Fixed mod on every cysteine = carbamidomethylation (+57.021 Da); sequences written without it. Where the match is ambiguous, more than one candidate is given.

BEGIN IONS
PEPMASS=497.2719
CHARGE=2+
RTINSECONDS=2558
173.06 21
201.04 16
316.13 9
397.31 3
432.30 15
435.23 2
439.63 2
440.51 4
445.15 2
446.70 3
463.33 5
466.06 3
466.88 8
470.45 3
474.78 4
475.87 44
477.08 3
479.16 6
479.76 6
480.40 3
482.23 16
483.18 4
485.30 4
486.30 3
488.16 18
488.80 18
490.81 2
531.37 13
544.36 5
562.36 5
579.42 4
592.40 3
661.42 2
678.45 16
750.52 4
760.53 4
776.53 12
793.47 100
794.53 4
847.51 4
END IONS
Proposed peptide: TVDFVNK[Carbamyl]K [0.90]
Chemical formula: C44H72N12O14
Precursor mass error: +0.2 ppm
Explained intensity: 62%
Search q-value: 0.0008
Protein's organism: Bacillus subtilis
Neutral mass: 992.529 Da
Residues whose order the peaks leave open: T1-V2, N6-K7
Interpreted peaks: 793.47 is y6, 173.06 is a2, 488.16 is precursor-H2O(2+), 201.04 is b2, 678.45 is y5, 432.30 is y3, 531.37 is y4, 776.53 is y6-NH3, 316.13 is b3, 463.33 is b4, 544.36 is b5-H2O, 562.36 is b5, 847.51 is b7, 794.53 is y6+i, 397.31 is y6(2+), 435.23 is a4, 661.42 is y5-NH3

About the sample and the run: organism=Bacillus subtilis subsp. subtilis str. 168. Recorded for this sample: strain: 168 trp+; material: cells; extract: Lys-C digest; method: LTQ Orbitrap Elite, CID. The method of fragmentation was CID. MS2 resolution: low (0.5 m/z tolerance).